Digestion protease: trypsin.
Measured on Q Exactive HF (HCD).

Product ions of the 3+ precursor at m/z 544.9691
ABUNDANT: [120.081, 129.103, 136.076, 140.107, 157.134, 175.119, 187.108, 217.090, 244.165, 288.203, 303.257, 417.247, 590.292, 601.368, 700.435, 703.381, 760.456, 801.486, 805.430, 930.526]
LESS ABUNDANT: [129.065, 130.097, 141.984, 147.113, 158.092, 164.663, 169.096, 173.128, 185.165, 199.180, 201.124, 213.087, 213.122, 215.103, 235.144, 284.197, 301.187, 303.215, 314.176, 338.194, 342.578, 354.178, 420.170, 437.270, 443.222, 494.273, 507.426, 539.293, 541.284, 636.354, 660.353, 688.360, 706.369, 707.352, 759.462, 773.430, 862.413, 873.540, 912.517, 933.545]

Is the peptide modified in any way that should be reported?
Yes, it carries propionylation on K11.

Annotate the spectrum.
120.081 Imm-F; 129.065 b2; 158.092 a3; 173.128 internal TV-CO; 175.119 y1; 201.124 internal TV; 284.197 internal VK(+56.03); 288.203 y2; 301.187 y4(2+); 417.247 y3; 443.222 b5; 539.293 prec-NH3(3+); 590.292 b6; 601.368 y4; 660.353 y10(2+); 700.435 y5; 703.381 b7; 801.486 y6; 912.517 y7-H2O; 930.526 y7

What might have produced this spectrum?
AGGKEFLETVK(+56.03)ELR
Estimated confidence: fairly high

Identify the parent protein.
Core histone macro-H2A.2 (MACROH2A2, Q9P0M6), residues 236 to 249.

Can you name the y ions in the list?
y1, y2, y3, y4, y5, y6, y7 and y10.

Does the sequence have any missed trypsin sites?
Missed cleavages: 1; C-terminal to K4.

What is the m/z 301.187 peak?
The annotation at m/z 301.187 is y4(2+), which stands for the last 4 residues (KELR), charge 2+.